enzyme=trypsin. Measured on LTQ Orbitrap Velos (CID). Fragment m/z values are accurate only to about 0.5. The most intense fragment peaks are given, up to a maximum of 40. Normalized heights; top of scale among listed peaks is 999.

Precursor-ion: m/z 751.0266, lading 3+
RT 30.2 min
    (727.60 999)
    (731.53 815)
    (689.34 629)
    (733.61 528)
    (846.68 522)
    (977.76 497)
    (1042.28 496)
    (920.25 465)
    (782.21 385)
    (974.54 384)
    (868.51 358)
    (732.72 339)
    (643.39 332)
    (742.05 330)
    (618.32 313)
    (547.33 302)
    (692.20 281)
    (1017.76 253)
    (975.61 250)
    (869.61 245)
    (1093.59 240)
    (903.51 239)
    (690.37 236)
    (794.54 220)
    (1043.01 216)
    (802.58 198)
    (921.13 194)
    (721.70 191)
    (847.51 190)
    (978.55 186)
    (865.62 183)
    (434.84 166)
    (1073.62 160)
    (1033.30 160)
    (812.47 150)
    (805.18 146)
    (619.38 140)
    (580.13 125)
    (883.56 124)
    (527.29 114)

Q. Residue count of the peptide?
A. 20 residues long.

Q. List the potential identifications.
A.
* APEDFETPRDPQPQPAQEAK (99%)

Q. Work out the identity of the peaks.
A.
  643.39 y(6)
  868.51 y(8)
  434.84 y(8)++
  1093.59 y(10)
  547.33 y(10)++
  731.53 y(13)++
  782.21 y(14)++
  846.68 y(15)++
  920.25 y(16)++
  977.76 y(17)++
  1042.28 y(18)++
  727.60 y(19)+++
  689.34 b(6)
  580.13 b(10)++
  805.18 b(14)++
  1017.76 b(18)++
  690.37 b(6) 13C
  869.61 y(8) 13C

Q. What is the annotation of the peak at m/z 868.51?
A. At m/z 868.51 the ion is y(8), which denotes the last 8 residues (PQPAQEAK), charge 1+.

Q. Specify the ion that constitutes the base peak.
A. m/z 727.60 is assigned as y(19)+++, that is, the last 19 residues (PEDFETPRDPQPQPAQEAK), charge 3+.

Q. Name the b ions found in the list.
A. b6, b10, b14 and b18.